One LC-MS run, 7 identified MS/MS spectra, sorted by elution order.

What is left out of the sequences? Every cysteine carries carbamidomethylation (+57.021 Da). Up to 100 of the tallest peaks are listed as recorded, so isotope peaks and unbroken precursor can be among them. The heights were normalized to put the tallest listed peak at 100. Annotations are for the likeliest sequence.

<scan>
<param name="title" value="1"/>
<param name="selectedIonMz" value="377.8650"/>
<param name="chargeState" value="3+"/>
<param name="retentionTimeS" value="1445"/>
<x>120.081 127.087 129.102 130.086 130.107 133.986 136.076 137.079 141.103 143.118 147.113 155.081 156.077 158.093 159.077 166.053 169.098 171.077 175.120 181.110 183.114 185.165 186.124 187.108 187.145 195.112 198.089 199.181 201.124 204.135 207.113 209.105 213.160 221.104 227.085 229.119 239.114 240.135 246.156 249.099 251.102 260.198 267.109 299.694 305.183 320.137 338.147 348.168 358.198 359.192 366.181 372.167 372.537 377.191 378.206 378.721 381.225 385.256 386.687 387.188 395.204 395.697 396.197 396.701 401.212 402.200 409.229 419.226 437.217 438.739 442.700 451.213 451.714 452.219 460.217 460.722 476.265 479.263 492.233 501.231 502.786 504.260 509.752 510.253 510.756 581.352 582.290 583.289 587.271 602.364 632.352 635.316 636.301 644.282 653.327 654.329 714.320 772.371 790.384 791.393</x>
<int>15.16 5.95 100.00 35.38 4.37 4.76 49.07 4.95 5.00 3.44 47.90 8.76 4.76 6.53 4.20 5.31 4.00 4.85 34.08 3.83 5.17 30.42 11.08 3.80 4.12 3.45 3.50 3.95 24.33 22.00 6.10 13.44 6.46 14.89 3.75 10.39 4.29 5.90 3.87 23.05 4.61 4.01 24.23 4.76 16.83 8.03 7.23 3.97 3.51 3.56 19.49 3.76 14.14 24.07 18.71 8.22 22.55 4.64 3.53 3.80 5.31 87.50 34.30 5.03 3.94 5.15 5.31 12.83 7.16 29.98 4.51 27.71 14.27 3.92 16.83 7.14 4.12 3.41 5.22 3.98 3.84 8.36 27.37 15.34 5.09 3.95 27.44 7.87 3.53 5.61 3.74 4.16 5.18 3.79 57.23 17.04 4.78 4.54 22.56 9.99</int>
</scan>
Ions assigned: 129.102 is y1-H2O; 395.697 is y7^2; 653.327 is y6; 136.076 is immonium Y; 147.113 is y1; 130.086 is y1-NH3; 396.197 is y7^2 isotope; 185.165 is a2; 451.213 is y8-H2O^2; 582.290 is y5; 509.752 is y9^2; 201.124 is VE-CO internal; 267.109 is EH internal; 249.099 is EH-H2O internal; 790.384 is y7; 204.135 is y2; 366.181 is VEH internal; 654.329 is y6 isotope; 305.183 is y3; 460.217 is y8^2; 510.253 is y9^2 isotope; 451.714 is y8-H2O^2 isotope; 209.105 is HA internal; 419.226 is y4; 186.124 is y2-H2O; 229.119 is VE internal; 791.393 is y7 isotope; 320.137 is EHA-H2O internal; 583.289 is y5 isotope; 338.147 is EHA internal; 437.217 is VEHA internal; 460.722 is y8^2 isotope; 213.160 is b2; 240.135 is b4^2; 636.301 is y6-NH3; 402.200 is y4-NH3; 510.756 is y9^2 2nd isotope; 396.701 is y7^2 2nd isotope; 137.079 is immonium Y isotope; 772.371 is y7-H2O; 130.107 is y1-H2O isotope; 239.114 is EH-CO internal; 159.077 is TG internal; 635.316 is y6-H2O; 348.168 is VEH-H2O internal; 401.212 is y4-H2O; 452.219 is y8-H2O^2 2nd isotope; 181.110 is HA-CO internal; 187.108 is y2-NH3; 372.167 is HAY internal; 386.687 is y7-H2O^2; 479.263 is b4
Ranking:
* IVEHAYNTGK	0.99
Species: Bombyx mori

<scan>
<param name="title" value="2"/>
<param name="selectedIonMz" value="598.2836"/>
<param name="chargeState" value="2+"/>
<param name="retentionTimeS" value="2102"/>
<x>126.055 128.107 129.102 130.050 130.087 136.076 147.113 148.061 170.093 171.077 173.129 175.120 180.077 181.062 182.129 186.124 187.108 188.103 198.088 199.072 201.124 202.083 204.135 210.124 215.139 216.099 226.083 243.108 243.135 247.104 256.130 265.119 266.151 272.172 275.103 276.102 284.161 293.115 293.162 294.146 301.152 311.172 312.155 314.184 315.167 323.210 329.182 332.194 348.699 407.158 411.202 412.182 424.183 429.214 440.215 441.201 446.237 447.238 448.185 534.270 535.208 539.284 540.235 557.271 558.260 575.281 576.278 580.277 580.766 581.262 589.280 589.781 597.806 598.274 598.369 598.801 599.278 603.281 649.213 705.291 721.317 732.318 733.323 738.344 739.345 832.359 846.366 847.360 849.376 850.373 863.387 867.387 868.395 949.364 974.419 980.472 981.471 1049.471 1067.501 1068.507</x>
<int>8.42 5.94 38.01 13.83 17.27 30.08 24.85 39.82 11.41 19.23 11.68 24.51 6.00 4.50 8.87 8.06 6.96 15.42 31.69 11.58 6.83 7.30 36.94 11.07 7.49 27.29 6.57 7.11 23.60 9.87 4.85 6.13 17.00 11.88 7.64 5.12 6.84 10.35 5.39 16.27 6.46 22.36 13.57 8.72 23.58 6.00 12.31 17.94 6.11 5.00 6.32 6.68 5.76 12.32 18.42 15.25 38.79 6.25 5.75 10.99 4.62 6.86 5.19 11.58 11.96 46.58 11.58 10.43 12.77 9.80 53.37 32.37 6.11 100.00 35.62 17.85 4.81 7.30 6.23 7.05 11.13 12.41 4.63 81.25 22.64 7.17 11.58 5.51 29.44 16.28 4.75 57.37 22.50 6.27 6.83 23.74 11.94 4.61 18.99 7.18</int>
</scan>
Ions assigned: 738.344 is y6; 867.387 is y7; 589.280 is prec-H2O^2; 575.281 is y5; 446.237 is y4; 129.102 is y1-H2O; 204.135 is y2; 589.781 is prec-H2O^2 isotope; 198.088 is b2-H2O; 136.076 is immonium Y; 849.376 is y7-H2O; 216.099 is b2; 147.113 is y1; 980.472 is y8; 243.135 is LE internal; 315.167 is y3-NH3; 739.345 is y6 isotope; 868.395 is y7 isotope; 311.172 is b3-H2O; 1067.501 is y9; 440.215 is b4-H2O; 332.194 is y3; 130.087 is y1-NH3; 850.373 is y7-H2O isotope; 188.103 is a2; 441.201 is b4-NH3; 312.155 is b3-NH3; 732.318 is b6-H2O; 429.214 is y4-NH3; 329.182 is b3; 981.471 is y8 isotope; 173.129 is SL-CO internal; 199.072 is b2-NH3; 557.271 is y5-H2O; 846.366 is b7-H2O; 721.317 is y6-NH3; 293.115 is EY internal; 314.184 is y3-H2O; 186.124 is y2-H2O; 275.103 is EY-H2O internal; 215.139 is LE-CO internal; 603.281 is b5-H2O; 1068.507 is y9 isotope; 243.108 is NQ internal; 187.108 is y2-NH3; 201.124 is SL internal; 974.419 is b8-H2O; 447.238 is y4 isotope; 265.119 is EY-CO internal; 407.158 is YEN internal; 733.323 is b6-H2O isotope
Ranking:
* QSLEYENQGK	0.99

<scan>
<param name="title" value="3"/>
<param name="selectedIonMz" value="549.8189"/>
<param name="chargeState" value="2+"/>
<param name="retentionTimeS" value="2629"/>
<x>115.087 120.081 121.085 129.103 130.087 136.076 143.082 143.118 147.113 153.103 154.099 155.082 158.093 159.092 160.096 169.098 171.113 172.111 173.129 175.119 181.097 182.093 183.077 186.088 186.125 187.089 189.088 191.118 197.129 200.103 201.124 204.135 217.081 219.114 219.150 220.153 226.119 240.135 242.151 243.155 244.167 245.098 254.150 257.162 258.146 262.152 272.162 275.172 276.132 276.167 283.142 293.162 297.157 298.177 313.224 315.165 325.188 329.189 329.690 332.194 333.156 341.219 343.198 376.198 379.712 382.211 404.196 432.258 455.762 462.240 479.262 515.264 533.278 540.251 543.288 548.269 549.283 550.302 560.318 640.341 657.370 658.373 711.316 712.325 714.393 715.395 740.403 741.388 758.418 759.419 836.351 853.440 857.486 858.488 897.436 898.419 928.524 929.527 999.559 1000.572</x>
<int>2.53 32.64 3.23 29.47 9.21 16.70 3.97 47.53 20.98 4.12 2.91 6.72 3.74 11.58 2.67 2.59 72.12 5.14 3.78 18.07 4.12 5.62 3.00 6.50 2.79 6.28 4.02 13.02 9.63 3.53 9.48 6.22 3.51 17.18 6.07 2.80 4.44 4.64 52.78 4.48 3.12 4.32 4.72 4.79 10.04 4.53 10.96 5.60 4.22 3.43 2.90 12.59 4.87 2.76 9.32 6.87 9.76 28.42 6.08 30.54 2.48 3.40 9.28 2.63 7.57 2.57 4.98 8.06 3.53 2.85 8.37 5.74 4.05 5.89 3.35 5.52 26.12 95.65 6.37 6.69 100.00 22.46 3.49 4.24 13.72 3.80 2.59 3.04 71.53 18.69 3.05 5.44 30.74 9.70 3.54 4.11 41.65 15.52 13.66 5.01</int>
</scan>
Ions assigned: 657.370 is y6; 171.113 is b2; 758.418 is y7; 242.151 is b3; 143.118 is a2; 928.524 is y9; 857.486 is y8; 329.189 is y6^2; 658.373 is y6 isotope; 759.419 is y7 isotope; 175.119 is y1; 929.527 is y9 isotope; 999.559 is y10; 272.162 is AVT internal; 258.146 is GVT internal; 858.488 is y8 isotope; 201.124 is VT internal; 313.224 is a4; 343.198 is AAVT internal; 432.258 is y4; 379.712 is y7^2; 640.341 is y6-NH3; 186.088 is QG internal; 560.318 is y5; 329.690 is y6^2 isotope; 254.150 is AVT-H2O internal; 240.135 is GVT-H2O internal; 243.155 is b3 isotope; 226.119 is PQ internal; 153.103 is b2-H2O; 143.082 is AA internal; 173.129 is VT-CO internal; 158.093 is y1-NH3; 455.762 is y9-H2O^2; 276.167 is y2; 341.219 is b4; 543.288 is y5-NH3; 741.388 is y7-NH3; 283.142 is PQG internal; 298.177 is VTP internal; 740.403 is y7-H2O; 382.211 is PQGV internal; 115.087 is AA-CO internal
Ranking:
* VAAVTPQGVTR	0.99
Species: Bombyx mori

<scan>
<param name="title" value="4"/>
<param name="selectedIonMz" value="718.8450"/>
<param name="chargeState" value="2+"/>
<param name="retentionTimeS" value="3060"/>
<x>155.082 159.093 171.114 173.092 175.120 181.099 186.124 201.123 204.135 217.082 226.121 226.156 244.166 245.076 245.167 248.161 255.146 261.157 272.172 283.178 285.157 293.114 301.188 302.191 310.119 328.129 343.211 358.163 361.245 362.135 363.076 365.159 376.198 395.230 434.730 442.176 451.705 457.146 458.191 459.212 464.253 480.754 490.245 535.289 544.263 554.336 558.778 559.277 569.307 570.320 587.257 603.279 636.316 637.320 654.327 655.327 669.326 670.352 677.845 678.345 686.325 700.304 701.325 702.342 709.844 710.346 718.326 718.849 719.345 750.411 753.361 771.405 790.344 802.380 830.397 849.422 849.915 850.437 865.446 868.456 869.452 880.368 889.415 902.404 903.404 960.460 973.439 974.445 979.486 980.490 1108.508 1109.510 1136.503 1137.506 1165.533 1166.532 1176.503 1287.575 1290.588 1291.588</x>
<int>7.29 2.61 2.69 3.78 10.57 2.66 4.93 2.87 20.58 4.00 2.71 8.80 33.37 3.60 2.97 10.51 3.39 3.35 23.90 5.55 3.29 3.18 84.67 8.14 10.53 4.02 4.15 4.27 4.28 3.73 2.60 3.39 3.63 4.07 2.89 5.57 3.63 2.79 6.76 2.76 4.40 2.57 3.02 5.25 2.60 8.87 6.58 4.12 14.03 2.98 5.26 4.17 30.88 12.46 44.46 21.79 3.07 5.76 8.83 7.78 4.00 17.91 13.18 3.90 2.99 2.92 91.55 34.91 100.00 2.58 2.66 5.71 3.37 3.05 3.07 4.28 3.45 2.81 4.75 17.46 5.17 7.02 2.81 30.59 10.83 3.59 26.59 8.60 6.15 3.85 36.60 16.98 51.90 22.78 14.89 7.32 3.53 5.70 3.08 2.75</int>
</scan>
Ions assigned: 301.188 is y3; 1136.503 is b9; 1108.508 is a9; 718.849 is prec^2; 902.404 is b7; 973.439 is b8; 1137.506 is b9 isotope; 204.135 is y2; 1109.510 is a9 isotope; 903.404 is b7 isotope; 974.445 is b8 isotope; 302.191 is y3 isotope; 283.178 is y3-H2O; 587.257 is b4; 535.289 is y5; 186.124 is y2-H2O; 464.253 is y4; 686.325 is b5; 451.705 is b7^2; 1290.588 is b11; 709.844 is prec-H2O^2; 710.346 is prec-H2O^2 isotope; 850.437 is y8; 1291.588 is b11 isotope; 159.093 is immonium W
Ranking:
* WREDVTDAYPGK	0.99
Species: Bombyx mori

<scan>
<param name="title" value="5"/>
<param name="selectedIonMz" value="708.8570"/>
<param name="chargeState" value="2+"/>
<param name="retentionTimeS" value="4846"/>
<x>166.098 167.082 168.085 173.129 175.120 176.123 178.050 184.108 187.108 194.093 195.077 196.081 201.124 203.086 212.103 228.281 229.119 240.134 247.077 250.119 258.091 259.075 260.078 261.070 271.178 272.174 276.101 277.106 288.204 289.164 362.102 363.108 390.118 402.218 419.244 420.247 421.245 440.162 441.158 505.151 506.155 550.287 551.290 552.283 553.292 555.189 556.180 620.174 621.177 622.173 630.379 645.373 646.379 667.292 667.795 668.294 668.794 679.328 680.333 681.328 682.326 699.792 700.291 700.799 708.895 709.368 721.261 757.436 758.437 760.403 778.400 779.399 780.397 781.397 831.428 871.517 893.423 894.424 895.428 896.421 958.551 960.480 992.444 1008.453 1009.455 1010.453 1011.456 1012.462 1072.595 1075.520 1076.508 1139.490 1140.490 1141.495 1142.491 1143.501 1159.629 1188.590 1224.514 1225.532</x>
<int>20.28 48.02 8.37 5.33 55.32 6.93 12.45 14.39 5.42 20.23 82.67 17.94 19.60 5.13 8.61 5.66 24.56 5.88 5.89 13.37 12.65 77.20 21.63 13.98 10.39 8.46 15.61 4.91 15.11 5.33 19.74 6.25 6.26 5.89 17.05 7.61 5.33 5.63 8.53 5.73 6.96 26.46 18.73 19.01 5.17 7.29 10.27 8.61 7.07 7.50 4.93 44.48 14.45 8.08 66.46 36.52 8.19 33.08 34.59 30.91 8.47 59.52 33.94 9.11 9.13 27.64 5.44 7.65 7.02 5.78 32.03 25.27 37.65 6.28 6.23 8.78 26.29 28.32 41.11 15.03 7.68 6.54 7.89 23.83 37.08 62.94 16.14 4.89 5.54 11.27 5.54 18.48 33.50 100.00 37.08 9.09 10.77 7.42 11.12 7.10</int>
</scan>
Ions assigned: 175.120 is y1; 645.373 is y5; 229.119 is b2; 201.124 is a2; 646.379 is y5 isotope; 1075.520 is y9; 272.174 is y2; 1188.590 is y10; 176.123 is y1 isotope; 960.480 is y8; 760.403 is y6
Ranking:
* VELDEADPLYPR	0.90
Apparently also in the isolation window: QM[Oxidation]MDDVEMMIR [z=2] - 276.101 is b2; 288.204 is y2; 419.244 is y3; 550.287 is y4; 679.328 is y5; 778.400 is y6; 893.423 is y7; 1008.453 is y8; 1139.490 is y9

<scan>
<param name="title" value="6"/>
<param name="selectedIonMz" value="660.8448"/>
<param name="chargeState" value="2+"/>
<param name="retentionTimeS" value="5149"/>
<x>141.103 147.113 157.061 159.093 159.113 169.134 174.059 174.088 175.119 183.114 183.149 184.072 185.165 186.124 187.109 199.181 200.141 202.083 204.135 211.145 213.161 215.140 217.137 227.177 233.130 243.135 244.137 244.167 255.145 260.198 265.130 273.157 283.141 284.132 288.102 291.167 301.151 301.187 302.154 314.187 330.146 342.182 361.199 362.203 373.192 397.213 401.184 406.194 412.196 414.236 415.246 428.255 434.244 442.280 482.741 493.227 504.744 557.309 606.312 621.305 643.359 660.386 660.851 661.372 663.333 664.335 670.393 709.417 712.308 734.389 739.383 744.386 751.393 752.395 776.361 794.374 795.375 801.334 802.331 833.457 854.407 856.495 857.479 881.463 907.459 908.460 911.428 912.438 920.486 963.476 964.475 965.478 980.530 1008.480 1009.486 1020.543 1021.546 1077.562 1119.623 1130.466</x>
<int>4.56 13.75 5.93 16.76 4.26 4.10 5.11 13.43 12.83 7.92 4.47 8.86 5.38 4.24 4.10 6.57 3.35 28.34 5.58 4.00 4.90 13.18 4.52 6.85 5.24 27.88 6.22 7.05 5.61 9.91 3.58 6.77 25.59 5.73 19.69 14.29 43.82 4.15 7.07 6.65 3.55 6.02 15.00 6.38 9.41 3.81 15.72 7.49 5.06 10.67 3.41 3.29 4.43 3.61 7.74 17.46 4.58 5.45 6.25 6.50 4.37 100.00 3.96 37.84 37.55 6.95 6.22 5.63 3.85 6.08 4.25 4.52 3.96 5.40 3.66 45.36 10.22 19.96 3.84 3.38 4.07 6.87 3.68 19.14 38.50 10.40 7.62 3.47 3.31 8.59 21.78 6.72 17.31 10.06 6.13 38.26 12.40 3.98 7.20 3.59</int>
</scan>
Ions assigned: 794.374 is y8; 301.151 is b3; 907.459 is y9; 1020.543 is y10; 663.333 is y7; 202.083 is b2; 283.141 is b3-H2O; 493.227 is y5; 291.167 is y3; 147.113 is y1; 174.088 is a2; 1021.546 is y10 isotope; 414.236 is b4; 908.460 is y9 isotope; 795.375 is y8 isotope; 184.072 is b2-H2O; 406.194 is y4; 302.154 is LMG internal; 664.335 is y7 isotope; 227.177 is LL internal; 273.157 is a3; 199.181 is LL-CO internal; 606.312 is y6; 204.135 is y2; 185.165 is VL-CO internal; 213.161 is VL internal; 186.124 is y2-H2O; 187.109 is y2-NH3; 660.851 is prec^2; 397.213 is b4-NH3; 776.361 is y8-H2O
Ranking:
* NSVLLMGLSDSGK	0.99
Species: Bombyx mori
Apparently also in the isolation window: FGKPWQLNPGDGAFYGPK [z=3] - 244.167 is y2; 301.187 is y3; 739.383 is y7; 744.386 is b6; 854.407 is y8; 911.428 is y9; 1008.480 is y10

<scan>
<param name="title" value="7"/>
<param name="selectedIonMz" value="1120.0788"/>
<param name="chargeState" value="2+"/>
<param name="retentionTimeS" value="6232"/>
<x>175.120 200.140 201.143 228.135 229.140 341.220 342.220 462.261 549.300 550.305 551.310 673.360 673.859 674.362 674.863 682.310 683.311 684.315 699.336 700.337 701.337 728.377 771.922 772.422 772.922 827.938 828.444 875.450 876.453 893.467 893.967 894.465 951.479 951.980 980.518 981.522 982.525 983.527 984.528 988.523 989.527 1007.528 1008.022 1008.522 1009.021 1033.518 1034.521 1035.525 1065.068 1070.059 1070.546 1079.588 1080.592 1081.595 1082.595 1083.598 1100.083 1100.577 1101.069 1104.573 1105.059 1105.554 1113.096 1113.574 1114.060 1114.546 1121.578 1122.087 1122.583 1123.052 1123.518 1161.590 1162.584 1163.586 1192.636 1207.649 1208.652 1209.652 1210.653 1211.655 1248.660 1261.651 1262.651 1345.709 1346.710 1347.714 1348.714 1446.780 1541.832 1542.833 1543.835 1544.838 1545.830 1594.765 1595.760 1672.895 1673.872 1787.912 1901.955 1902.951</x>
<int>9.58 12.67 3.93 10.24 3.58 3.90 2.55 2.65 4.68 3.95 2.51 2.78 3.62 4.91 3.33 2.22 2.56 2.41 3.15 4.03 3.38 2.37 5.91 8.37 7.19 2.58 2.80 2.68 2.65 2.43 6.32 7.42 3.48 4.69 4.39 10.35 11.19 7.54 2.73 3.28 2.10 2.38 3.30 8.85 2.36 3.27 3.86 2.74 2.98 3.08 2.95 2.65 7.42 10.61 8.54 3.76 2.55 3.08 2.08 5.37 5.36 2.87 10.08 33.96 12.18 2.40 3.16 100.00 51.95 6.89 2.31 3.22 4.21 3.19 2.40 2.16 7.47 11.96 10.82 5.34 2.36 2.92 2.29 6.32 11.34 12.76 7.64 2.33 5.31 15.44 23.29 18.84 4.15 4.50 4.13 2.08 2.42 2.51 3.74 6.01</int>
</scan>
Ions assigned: 200.140 is a2; 228.135 is b2; 175.120 is y1; 549.300 is y5; 980.518 is y9; 201.143 is a2 isotope; 341.220 is b3; 229.140 is b2 isotope; 699.336 is b6; 1079.588 is y10; 682.310 is b6-NH3; 1207.649 is y11
Ranking:
* NLLDNEPVHQVGNFISSSLR	0.90

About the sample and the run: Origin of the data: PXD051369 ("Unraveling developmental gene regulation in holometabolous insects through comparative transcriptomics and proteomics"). Biological source: Bombyx mori. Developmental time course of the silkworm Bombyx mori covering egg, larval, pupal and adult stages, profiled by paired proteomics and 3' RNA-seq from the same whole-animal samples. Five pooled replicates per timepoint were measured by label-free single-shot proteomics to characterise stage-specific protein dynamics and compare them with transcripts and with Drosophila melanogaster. Recorded for this sample: material: whole animal; time: pupa, day 3 post-pupation; stage: pupa. Digestion enzyme: trypsin. Instrument: Orbitrap Exploris 480 (fragmentation by HCD).